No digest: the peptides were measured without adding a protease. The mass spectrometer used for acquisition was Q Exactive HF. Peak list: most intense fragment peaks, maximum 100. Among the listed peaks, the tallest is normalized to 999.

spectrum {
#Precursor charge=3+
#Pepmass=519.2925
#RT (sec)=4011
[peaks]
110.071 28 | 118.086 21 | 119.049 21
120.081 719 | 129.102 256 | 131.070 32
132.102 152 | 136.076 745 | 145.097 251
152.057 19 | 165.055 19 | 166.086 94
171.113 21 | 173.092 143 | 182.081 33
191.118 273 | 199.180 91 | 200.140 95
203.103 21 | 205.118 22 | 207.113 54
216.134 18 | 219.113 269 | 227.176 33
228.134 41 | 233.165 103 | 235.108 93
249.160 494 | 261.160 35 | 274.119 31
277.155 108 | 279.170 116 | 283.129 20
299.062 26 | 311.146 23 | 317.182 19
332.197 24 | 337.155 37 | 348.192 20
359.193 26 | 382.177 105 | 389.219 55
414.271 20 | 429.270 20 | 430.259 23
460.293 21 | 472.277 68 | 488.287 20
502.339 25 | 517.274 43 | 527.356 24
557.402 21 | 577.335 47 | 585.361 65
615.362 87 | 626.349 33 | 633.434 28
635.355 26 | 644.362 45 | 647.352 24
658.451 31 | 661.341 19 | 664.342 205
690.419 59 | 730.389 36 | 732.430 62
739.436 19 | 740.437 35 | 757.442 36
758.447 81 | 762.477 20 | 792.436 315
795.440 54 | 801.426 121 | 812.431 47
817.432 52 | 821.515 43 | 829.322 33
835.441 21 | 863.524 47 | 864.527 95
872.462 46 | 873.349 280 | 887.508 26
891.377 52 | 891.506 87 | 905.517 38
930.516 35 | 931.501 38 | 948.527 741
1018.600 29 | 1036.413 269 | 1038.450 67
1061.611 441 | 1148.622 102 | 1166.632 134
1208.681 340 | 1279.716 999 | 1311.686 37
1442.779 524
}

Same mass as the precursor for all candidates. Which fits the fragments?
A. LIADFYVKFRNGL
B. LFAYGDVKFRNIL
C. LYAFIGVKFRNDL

Answer C: LYAFIGVKFRNDL. Match counts for b and y ions: 3 for A, 6 for B and 12 for C.

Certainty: 99%
Fragment matches:
- y11, 1279.716
- Y immonium, 136.076
- y8, 948.527
- F immonium, 120.081
- y12, 1442.779
- a2, 249.160
- y9, 1061.611
- y10, 1208.681
- y6, 792.436
- internal-AF-CO, 191.118
- internal-AF, 219.113
- y5, 664.342
- y1, 132.102
- b2, 277.155
- internal-YAF, 382.177
- internal-FI-CO, 233.165
- internal-YA, 235.108
- y7, 891.506
- internal-AFIG, 389.219
- internal-YA-CO, 207.113
- y4, 517.274
- y8-NH3, 931.501
- internal-FI, 261.160
- y8-H2O, 930.516
- b6-H2O, 647.352
- internal-AFI, 332.197
- internal-IG, 171.113
- b3, 348.192
Further peaks fit a co-eluting peptide: TATEKILFL/2 at m/z 518.31, with b2 173.092, y2 279.170, y5 633.434, b6 644.362, b7 757.442, y6 762.477, y7 863.524